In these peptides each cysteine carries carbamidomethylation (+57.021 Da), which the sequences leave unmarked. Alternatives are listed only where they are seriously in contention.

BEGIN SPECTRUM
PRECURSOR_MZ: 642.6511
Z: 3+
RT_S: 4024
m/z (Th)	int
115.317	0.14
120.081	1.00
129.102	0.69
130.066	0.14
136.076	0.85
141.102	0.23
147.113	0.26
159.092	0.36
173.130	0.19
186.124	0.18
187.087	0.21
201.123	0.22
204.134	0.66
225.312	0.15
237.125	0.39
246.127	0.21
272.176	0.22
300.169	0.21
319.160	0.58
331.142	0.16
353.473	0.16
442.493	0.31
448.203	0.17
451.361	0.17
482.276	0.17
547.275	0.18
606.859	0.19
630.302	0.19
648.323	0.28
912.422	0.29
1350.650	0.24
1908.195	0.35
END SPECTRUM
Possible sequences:
#1 LWCLGVEGVTYTVEN[+0.9840]GK (0.99)
Elemental formula: C86H132N20O28S | Precursor mass error: +3.8 ppm | Explained intensity: 58% | Protein: Extracellular solute-binding protein (HMPREF9195_01649, A0AA87TEN7) | Residues: 373-389 | Stretches of unproven order: L1-W2, C3-G5, V6-V9, T10-Y11
Annotation: y1 +K = 147.113, y2 +G = 204.134, y3 +N[+0.9840] = 319.160, y4 +E = 448.203, y5 +V = 547.275, y6 +T = 648.323, y8 +TY = 912.422, b2 +LW = 300.169, b5 +CLG = 630.302, y1-H2O = 129.102, y2-H2O = 186.124, a2 = 272.176, internal VT-CO = 173.130, internal VT = 201.123, internal CLG = 331.142, immonium Y = 136.076, immonium W = 159.092

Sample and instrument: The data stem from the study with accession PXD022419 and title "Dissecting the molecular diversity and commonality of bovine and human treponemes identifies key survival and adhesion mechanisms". The sample: material: cell pellet. The peptides result from digestion with trypsin. MS/MS acquired on Q Exactive.